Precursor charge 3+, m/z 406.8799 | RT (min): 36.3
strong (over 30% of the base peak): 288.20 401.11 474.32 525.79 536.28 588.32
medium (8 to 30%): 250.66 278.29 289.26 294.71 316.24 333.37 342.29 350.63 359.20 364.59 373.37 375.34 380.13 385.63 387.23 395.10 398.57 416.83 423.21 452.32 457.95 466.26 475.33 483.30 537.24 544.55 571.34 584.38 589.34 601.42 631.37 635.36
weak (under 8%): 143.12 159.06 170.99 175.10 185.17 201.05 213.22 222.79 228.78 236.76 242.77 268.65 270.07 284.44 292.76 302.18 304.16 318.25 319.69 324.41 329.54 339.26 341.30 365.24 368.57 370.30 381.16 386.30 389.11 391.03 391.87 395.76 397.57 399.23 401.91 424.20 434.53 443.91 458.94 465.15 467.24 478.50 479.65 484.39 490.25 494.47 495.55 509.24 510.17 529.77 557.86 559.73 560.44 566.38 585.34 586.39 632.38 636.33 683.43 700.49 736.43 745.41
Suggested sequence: M[Oxidation]RVPMNWLR - 0.55 / MRVPM[Oxidation]NWLR - 0.45
Positional isomers that this scan does not fully resolve.
Taxon: Cutibacterium granulosum
Matched peaks, assuming the first: 401.11: precursor-H2O+++ | 588.32: y4 | 288.20: y2 | 536.28: y8++ | 474.32: y3 | 466.26: b7++ | 316.24: b5++ | 373.37: b6++ | 631.37: b5 | 250.66: b4++ | 589.34: y4 iso1 | 475.33: y3 iso1 | 294.71: y4++ | 632.38: b5 iso1 | 304.16: b2 | 175.10: y1 | 159.06: imm W | 745.41: b6

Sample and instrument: The sample material stems from Cutibacterium granulosum DSM 20700. The protease used was trypsin. Tandem mass spectra were obtained on Orbitrap Fusion Lumos by means of CID fragmentation. MS2 resolution: low (0.5 m/z tolerance).